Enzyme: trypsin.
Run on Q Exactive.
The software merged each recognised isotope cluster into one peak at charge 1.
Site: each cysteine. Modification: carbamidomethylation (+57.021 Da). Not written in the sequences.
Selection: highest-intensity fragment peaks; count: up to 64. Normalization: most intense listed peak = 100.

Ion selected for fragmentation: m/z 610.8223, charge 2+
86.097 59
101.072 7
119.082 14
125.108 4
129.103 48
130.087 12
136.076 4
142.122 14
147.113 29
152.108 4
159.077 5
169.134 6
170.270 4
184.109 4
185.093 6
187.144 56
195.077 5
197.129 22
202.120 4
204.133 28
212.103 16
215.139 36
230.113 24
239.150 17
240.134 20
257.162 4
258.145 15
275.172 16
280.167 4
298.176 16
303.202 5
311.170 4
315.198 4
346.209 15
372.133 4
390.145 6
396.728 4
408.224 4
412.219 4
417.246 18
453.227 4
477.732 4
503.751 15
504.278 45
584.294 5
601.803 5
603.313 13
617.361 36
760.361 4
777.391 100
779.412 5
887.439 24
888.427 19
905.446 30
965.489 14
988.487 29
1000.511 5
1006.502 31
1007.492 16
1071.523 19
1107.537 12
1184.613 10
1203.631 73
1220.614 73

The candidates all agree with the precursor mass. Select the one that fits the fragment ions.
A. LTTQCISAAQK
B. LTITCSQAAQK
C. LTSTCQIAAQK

Answer: A, LTTQCISAAQK. Matching the b and y ions to the spectrum gives 13 for A, 8 for B and 8 for C.

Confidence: 90%
Peak labels:
ion	m/z
imm. L/I	86.097
imm. Q	101.072
y1-18	129.103
y1-17	130.087
y1	147.113
SA internal	159.077
a2	187.144
b2-18	197.129
TQ-28 internal	202.120
TQ-18 internal	212.103
b2	215.139
TQ internal	230.113
y2-18	257.162
y2-17	258.145
y2	275.172
b3-18	298.176
y3	346.209
TQC-18 internal	372.133
TQC internal	390.145
y4	417.246
y8^2+	453.227
y9^2+	503.751
y5	504.278
y6	617.361
y7-17	760.361
y7	777.391
y8-18	887.439
y8-17	888.427
y8	905.446
y9-18	988.487
y9	1006.502
y10	1107.537